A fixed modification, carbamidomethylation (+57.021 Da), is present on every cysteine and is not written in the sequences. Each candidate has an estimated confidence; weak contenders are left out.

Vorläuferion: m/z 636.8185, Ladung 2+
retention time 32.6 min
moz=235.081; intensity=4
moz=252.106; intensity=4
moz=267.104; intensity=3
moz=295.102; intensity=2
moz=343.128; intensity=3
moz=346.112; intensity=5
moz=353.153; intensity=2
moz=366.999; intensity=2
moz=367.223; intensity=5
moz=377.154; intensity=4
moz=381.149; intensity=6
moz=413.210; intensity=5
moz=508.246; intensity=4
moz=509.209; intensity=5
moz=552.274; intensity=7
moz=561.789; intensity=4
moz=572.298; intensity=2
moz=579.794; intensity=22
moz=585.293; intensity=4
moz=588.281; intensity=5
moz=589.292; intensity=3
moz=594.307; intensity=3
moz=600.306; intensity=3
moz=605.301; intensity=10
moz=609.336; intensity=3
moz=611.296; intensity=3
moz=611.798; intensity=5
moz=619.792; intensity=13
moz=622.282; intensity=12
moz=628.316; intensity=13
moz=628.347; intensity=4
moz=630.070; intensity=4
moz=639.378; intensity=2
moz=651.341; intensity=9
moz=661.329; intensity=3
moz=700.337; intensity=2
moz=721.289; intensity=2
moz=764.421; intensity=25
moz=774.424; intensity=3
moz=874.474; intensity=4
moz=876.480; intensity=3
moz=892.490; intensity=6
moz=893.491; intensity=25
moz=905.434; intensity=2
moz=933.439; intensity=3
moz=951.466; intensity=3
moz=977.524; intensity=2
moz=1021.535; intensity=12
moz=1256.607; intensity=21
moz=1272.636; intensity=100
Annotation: 552.274: y4 | 651.341: y5 +V | 764.421: y6 +L | 892.490: y7 +Q | 1021.535: y8 +E | 579.794: y9++ +H | 252.106: b2 +NH | 381.149: b3 +E | 509.209: b4 +Q | 622.282: b5 +L | 951.466: b8 +VTE | 874.474: y7-H2O | 235.081: b2-NH3 | 933.439: b8-H2O | 353.153: a3 | 628.316: parent-NH3++ | 508.246: int. HEQL
Best hit: NHEQLVTEFR [near certain]
Mods: none; Formula: C55H85N17O18; Error: -2.7 ppm; Bonds covered: 7 of 9; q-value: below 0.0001

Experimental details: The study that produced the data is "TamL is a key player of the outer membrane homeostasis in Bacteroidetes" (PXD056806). Taxonomy: Flavobacterium johnsoniae. Sample details: medium: CYE medium. The digesting enzyme was trypsin. Data acquired on timsTOF Pro.